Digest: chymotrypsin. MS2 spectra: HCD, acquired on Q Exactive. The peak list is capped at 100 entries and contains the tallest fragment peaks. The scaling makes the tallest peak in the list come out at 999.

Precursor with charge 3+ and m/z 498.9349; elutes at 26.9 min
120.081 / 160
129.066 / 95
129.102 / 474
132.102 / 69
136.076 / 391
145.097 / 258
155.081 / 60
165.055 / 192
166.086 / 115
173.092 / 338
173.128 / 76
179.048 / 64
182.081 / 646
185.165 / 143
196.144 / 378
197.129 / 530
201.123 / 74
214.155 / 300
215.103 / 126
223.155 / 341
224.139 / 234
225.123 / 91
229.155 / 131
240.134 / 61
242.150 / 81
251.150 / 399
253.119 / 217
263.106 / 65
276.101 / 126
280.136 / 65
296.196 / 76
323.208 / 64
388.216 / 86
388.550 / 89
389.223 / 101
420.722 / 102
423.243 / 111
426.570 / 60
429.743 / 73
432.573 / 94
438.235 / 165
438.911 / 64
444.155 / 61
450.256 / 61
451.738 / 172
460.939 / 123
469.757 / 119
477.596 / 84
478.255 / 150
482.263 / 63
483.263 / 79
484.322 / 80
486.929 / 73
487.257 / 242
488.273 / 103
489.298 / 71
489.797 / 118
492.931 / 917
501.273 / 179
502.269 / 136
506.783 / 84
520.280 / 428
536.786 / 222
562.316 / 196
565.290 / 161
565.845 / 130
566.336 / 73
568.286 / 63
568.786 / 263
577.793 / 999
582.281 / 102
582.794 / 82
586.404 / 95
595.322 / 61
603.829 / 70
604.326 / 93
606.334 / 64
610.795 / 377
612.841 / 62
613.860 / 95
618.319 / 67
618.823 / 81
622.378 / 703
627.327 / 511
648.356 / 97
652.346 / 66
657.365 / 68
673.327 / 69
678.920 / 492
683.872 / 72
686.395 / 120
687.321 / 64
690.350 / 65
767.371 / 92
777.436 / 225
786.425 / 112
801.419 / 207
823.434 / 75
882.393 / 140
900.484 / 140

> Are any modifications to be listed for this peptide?
No modifications to list.

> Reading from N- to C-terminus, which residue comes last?
Tyrosine (Y)

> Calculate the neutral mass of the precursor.
1493.783 Da, obtained as 3 × (m/z − 1.00728).

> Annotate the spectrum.
- 577.793: y10(2+)
- 492.931: precursor-H2O(3+)
- 182.081: y1
- 627.327: y11(2+)
- 520.280: y9(2+)
- 136.076: Y immonium
- 214.155: a2
- 568.786: y10-H2O(2+)
- 224.139: b2-H2O
- 253.119: y2
- 562.316: b10-H2O(2+)
- 438.235: b4-H2O
- 469.757: y8(2+)
- 648.356: b12-H2O(2+)
- 225.123: b2-NH3
- 618.823: y11-NH3(2+)
- 242.150: b2
- 683.872: y12(2+)
- 657.365: b12(2+)
- 618.319: y11-H2O(2+)
- 323.208: b3-H2O
- 482.263: y4
- 612.841: b11-H2O(2+)

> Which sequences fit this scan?
QLVDTARTQKTAY
Assignment confidence: 99%
Close rivals: none

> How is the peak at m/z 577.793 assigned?
For m/z 577.793, the assignment is y10(2+): the last 10 residues (DTARTQKTAY), charge 2+.

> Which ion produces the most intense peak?
Ion y10(2+) is the peak at m/z 577.793: the last 10 residues (DTARTQKTAY), charge 2+.

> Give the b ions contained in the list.
b2 and b12.